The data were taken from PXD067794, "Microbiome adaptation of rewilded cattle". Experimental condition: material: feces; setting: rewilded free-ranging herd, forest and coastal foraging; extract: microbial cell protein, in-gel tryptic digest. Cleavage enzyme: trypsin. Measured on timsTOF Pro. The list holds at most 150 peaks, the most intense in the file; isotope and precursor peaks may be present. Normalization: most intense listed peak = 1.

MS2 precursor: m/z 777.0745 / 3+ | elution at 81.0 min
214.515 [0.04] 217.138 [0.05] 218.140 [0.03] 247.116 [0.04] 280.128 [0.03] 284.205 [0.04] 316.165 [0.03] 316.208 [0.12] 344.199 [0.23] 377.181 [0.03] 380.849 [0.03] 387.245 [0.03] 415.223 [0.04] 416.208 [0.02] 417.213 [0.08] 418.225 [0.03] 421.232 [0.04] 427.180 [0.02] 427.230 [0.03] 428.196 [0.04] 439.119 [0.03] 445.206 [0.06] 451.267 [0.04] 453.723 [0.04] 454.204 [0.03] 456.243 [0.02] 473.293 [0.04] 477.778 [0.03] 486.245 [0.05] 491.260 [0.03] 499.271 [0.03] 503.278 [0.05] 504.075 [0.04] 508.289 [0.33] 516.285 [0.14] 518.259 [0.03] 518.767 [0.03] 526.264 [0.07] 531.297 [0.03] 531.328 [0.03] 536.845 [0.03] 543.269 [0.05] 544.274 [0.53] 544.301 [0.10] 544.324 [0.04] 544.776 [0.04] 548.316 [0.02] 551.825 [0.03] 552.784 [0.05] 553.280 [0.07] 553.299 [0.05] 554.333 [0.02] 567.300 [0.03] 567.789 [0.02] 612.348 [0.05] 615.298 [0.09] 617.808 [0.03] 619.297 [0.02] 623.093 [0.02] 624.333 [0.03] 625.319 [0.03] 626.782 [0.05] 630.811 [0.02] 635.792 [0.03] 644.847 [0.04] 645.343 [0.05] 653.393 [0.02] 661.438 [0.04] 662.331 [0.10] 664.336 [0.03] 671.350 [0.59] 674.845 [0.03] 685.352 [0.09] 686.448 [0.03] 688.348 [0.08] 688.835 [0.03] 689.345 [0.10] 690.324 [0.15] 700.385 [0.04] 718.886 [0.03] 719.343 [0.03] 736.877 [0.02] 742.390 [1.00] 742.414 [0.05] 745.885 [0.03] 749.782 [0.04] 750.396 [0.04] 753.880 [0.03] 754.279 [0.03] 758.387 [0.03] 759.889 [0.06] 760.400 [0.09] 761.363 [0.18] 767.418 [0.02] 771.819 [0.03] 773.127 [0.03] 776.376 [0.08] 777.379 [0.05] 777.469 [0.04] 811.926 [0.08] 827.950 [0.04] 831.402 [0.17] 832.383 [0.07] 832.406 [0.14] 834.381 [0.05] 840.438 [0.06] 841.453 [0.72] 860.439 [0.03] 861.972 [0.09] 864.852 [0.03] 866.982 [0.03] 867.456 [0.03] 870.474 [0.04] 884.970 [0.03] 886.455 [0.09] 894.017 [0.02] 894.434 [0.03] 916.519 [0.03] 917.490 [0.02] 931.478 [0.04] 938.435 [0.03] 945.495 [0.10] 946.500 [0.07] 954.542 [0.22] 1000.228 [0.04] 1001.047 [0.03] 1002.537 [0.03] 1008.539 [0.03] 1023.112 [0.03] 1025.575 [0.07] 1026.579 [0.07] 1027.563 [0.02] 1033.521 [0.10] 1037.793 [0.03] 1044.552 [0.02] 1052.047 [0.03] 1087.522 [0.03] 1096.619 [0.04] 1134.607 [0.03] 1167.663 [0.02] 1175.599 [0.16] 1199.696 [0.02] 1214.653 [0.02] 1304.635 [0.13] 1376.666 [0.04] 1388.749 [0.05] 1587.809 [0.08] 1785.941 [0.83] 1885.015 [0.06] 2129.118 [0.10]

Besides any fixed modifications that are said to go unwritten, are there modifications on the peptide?
Reportable modification: yes; oxidation on M9.

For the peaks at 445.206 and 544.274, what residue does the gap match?
Subtraction gives 99.068, which matches the residue mass of valine (V) (99.068).

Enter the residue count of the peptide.
Residue count: 22.

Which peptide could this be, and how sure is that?
1. EAPFVPIGM[+15.9949]AGFAAIVAYGLYR | secure, 99%

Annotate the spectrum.
742.390 y6, 1785.941 y17, 841.453 y7, 671.350 y5, 544.274 b5, 508.289 y4, 344.199 int PFV, 954.542 y8, 516.285 a5, 1304.635 b13, 2129.118 y20, 417.213 a4, 1587.809 b16, 1025.575 y9, 526.264 b5-H2O, 1026.579 y9 isotope, 1885.015 y18, 759.889 y14++, 445.206 b4, 1096.619 y10, 451.267 y3, 421.232 y7++, 1008.539 y9-NH3, 280.128 b3-H2O, 477.778 y8++, 491.260 y4-NH3, 884.970 y17-NH3++, 316.165 int APF, 554.333 int PFVPI

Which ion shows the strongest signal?
Ion: y6. m/z: 742.390. Corresponds to the last 6 residues (AYGLYR), charge 1+.

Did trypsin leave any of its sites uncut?
Count: 0.